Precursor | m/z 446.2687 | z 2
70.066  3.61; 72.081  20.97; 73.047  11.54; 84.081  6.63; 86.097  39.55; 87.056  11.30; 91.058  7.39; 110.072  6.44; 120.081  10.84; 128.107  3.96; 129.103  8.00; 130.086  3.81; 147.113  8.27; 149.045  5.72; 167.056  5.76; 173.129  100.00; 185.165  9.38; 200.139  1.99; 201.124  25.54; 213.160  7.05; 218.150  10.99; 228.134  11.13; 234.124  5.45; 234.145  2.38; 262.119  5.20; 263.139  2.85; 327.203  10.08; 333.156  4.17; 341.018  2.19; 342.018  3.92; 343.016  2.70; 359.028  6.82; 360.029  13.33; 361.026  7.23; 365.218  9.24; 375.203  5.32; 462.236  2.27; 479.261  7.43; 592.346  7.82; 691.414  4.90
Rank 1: SLVLNFAK
Chance of being right: 99%
PTMs: none; Calculated mass: 890.5226 Da; Precursor neutral mass: 890.523 Da
Ion assignments: a(2) (173.13); imm(L/I) (86.10); b(2) (201.12); imm(V) (72.08); imm(N) (87.06); int. LN (228.13); y(2) (218.15); imm(F) (120.08); int. VLN (327.20); int. LV-CO (185.17); y(3) (365.22); y(1) (147.11); y(1)-H2O (129.10); y(5) (592.35); y(4) (479.26); int. LV (213.16); imm(K-NH3) (84.08); int. NF-CO (234.12); int. LNF (375.20); int. NF (262.12); y(6) (691.41); int. NFA (333.16); y(1)-NH3 (130.09); y(4)-NH3 (462.24); y(2)-H2O (200.14)

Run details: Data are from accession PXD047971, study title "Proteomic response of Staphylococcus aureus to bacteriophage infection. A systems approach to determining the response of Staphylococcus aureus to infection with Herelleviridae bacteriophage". Source species: Staphylococcus aureus. Experimental condition: strain: SA191REV (sequence type 239); material: cells; medium: LB. Cleavage enzyme: trypsin. What were the spectra measured on? Q Exactive HF.